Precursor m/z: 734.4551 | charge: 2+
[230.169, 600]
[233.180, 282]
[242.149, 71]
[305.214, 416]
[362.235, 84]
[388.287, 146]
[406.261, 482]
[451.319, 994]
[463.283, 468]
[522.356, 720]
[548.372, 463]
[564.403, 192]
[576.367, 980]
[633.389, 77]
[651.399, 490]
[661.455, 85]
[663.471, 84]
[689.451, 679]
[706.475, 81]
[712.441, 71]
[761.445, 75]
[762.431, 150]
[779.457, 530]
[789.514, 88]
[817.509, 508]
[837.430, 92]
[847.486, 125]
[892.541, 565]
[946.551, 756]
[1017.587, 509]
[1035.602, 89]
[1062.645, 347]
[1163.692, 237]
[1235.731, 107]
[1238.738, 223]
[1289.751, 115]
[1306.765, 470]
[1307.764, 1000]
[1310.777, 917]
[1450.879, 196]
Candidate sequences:
1. (tmtpro)-TGILQEAK(tmtpro) - very strong, 99%
PTMs: a TMTpro tag on the N-terminus and a TMTpro tag on K8; Calculated monoisotopic mass: 1466.8954 Da; Error: +0.2 ppm; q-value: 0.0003; Source protein: Synaptopodin-2 (Synpo2, Q91YE8); Order taken from the database: none
Explained peaks: y1 = 451.319; b3 = 576.367; b6 = 946.551; y2 = 522.356; b4 = 689.451; y5 = 892.541; y4 = 779.457; b7 = 1017.587; b5 = 817.509; y3 = 651.399; b1 = 406.261; b2 = 463.283; a3 = 548.372; intact tag = 305.214; y7 = 1062.645; y4-NH3 = 762.431; a5 = 789.514; a4 = 661.455; y3-H2O = 633.389; y4-H2O = 761.445; int. LQ = 242.149

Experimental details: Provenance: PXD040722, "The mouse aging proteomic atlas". Sample from Mus musculus. Conditions of this sample: strain: C57BL/6J; genotype: wild type; mixed in run: ages 6, 15, 24 and 30 months. Digested with trypsin. Note that the instrument was Orbitrap Fusion Lumos.